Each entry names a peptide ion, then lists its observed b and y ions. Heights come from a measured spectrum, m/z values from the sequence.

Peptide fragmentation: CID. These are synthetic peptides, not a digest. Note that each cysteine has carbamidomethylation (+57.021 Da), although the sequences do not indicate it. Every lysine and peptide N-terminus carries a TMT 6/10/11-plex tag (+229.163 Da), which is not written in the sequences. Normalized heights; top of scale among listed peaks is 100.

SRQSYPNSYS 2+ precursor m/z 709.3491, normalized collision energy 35
• '269.113','2' "y2+"
• '426.232','5' "b5++"
• '470.188','5' "y4+"
• '473.303','3' "b2+"
• '474.759','6' "b6++"
• '531.780','37' "b7++"
• '551.252','2' "y9++"
• '567.241','34' "y5+"
• '575.296','55' "b8++"
• '601.362','3' "b3+"
• '656.828','100' "b9++"
• '688.394','10' "b4+"
• '730.304','4' "y6+"
• '851.457','39' "b5+"
• '1062.553','6' "b7+"
• '1101.496','2' "y9+"
• '1149.585','5' "b8+"

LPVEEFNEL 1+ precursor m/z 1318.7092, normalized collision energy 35
• '440.307','2' "b2+"
• '539.375','12' "b3+"
• '668.418','26' "b4+"
• '780.341','2' "y6+"
• '797.461','43' "b5+"
• '944.529','35' "b6+"
• '976.462','52' "y8+"
• '1058.572','42' "b7+"
• '1187.615','100' "b8+"

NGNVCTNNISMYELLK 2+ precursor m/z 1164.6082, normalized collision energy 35
• '344.213','5' "b1+"
• '376.276','44' "y1+"
• '401.235','9' "b2+"
• '489.360','35' "y2+"
• '515.278','40' "b3+"
• '602.444','47' "y3+"
• '613.357','4' "y8++"
• '614.346','39' "b4+"
• '731.486','29' "y4+"
• '774.377','26' "b5+"
• '875.424','16' "b6+"
• '894.550','45' "y5+"
• '989.467','32' "b7+"
• '993.005','2' "y15++"
• '1025.590','35' "y6+"
• '1103.510','54' "b8+"
• '1112.622','100' "y7+"
• '1216.594','50' "b9+"
• '1225.706','26' "y8+"
• '1303.626','27' "b10+"
• '1339.749','23' "y9+"
• '1434.667','19' "b11+"
• '1453.792','26' "y10+"
• '1554.840','25' "y11+"
• '1597.730','12' "b12+"
• '1714.871','40' "y12+"
• '1726.773','29' "b13+"
• '1813.939','13' "y13+"
• '1839.857','24' "b14+"
• '1927.982','4' "y14+"
• '1952.941','30' "b15+"
• '1985.003','9' "y15+"

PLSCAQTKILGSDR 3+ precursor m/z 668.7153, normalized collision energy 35
• '274.145','10' "y5++"
• '290.146','1' "y2+"
• '330.687','2' "y6++"
• '377.178','3' "y3+"
• '434.199','5' "y4+"
• '440.307','6' "b2+"
• '509.316','2' "y7++"
• '527.339','5' "b3+"
• '547.283','6' "y5+"
• '559.840','5' "y8++"
• '623.869','6' "y9++"
• '660.367','16' "y6+"
• '672.889','9' "b8++"
• '687.370','5' "b4+"
• '729.431','24' "b9++"
• '739.403','7' "y11++"
• '758.407','7' "b5+"
• '782.919','16' "y12++"
• '785.973','19' "b10++"
• '814.484','9' "b11++"
• '839.461','10' "y13++"
• '858.000','3' "b12++"
• '886.465','3' "b6+"
• '915.513','100' "b13++"
• '987.513','1' "b7+"
• '1017.625','1' "y7+"
• '1118.673','1' "y8+"

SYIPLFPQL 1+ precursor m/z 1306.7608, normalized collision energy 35
• '480.266','11' "b2+"
• '504.282','2' "y4+"
• '593.350','23' "b3+"
• '617.366','1' "y5+"
• '690.402','13' "b4+"
• '714.419','8' "y6+"
• '803.486','15' "b5+"
• '827.503','9' "y7+"
• '950.555','58' "b6+"
• '990.566','5' "y8+"
• '1047.608','3' "b7+"
• '1175.666','100' "b8+"

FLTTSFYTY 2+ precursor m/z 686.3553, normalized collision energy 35
• '283.129','48' "y2+"
• '446.192','24' "y3+"
• '490.323','5' "b2+"
• '591.370','10' "b3+"
• '593.261','5' "y4+"
• '692.418','5' "b4+"
• '779.450','14' "b5+"
• '781.340','5' "y6+"
• '926.518','62' "b6+"
• '1089.582','100' "b7+"
• '1190.630','14' "b8+"

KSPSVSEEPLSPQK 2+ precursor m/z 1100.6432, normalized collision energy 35
• '376.276','21' "y1+"
• '504.334','8' "y2+"
• '514.303','4' "y7++"
• '578.824','4' "y8++"
• '587.428','32' "b1+"
• '601.387','78' "y3+"
• '651.869','6' "b8++"
• '671.874','6' "y10++"
• '674.460','21' "b2+"
• '688.419','33' "y4+"
• '700.395','10' "b9++"
• '756.937','5' "b10++"
• '771.513','6' "b3+"
• '800.453','4' "b11++"
• '801.503','1' "y5+"
• '858.545','5' "b4+"
• '898.556','100' "y6+"
• '913.009','17' "b13++"
• '957.613','26' "b5+"
• '1027.599','19' "y7+"
• '1044.645','21' "b6+"
• '1173.688','29' "b7+"
• '1243.673','40' "y9+"
• '1302.731','79' "b8+"
• '1342.742','6' "y10+"
• '1399.783','4' "b9+"
• '1429.774','4' "y11+"
• '1512.867','27' "b10+"
• '1526.826','36' "y12+"
• '1599.899','45' "b11+"
• '1613.858','32' "y13+"
• '1825.011','17' "b13+"

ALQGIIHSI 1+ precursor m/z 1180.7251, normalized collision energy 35
• '414.291','7' "b2+"
• '542.350','15' "b3+"
• '599.371','29' "b4+"
• '639.382','3' "y6+"
• '712.456','80' "b5+"
• '767.441','2' "y7+"
• '825.540','100' "b6+"
• '880.525','9' "y8+"
• '962.598','66' "b7+"
• '1049.630','46' "b8+"

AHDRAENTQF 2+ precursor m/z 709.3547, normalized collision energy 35
• '294.145','2' "y2+"
• '301.207','8' "b1+"
• '390.719','2' "b5++"
• '395.193','2' "y3+"
• '433.212','1' "y7++"
• '438.266','7' "b2+"
• '455.241','20' "b6++"
• '509.235','2' "y4+"
• '512.262','13' "b7++"
• '553.293','66' "b3+"
• '559.255','2' "y9++"
• '562.786','21' "b8++"
• '626.815','100' "b9++"
• '638.278','3' "y5+"
• '780.431','3' "b5+"
• '865.416','64' "y7+"
• '909.474','8' "b6+"
• '980.443','7' "y8+"
• '1023.517','5' "b7+"
• '1117.502','15' "y9+"
• '1124.565','2' "b8+"